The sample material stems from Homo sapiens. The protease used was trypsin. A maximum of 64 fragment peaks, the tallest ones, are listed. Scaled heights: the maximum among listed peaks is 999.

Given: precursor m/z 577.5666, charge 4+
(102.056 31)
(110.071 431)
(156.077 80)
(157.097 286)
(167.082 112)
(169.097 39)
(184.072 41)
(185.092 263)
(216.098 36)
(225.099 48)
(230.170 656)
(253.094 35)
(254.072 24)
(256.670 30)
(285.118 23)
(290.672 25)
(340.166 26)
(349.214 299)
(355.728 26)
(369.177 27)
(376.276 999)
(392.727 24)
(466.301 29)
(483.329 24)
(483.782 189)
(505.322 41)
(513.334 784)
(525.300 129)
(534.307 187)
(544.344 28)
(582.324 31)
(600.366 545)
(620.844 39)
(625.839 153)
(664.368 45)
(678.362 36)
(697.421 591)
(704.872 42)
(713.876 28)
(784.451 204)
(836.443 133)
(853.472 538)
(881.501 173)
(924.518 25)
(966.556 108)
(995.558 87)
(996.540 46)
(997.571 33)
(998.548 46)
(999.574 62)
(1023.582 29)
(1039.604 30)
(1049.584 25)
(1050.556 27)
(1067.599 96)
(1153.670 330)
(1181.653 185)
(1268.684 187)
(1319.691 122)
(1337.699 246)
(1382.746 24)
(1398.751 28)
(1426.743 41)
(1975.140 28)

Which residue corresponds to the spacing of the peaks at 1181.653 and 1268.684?
Measured gap 87.031 versus residue mass 87.032: a match to serine (S).

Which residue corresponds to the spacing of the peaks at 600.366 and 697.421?
With a residue mass of 97.053, proline (P) matches the gap of 97.055.

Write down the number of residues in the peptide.
18 residues.

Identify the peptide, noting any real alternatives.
{"[TMT6plex]-PRPSADLTNSSAPSPSHK[TMT6plex]": "99%"}

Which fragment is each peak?
110.071	immonium H
157.097	int PS-CO
167.082	int PS-H2O
169.097	int AP
185.092	int PS
216.098	int TN
225.099	int SH
230.170	intact tag
349.214	y4++
369.177	int PSPS
376.276	y1
392.727	y5++
466.301	b2-NH3
483.329	b2
483.782	b7++
513.334	y2
525.300	b8-H2O++
534.307	b8++
582.324	b9-H2O++
600.366	y3
625.839	b10-H2O++
678.362	b11++
697.421	y4
704.872	b12-H2O++
713.876	b12++
784.451	y5
836.443	b6-NH3
853.472	b6
881.501	y6
966.556	b7
1039.604	a8
1049.584	b8-H2O
1067.599	b8
1181.653	b9
1268.684	b10
1337.699	b11-H2O
1398.751	a12
1426.743	b12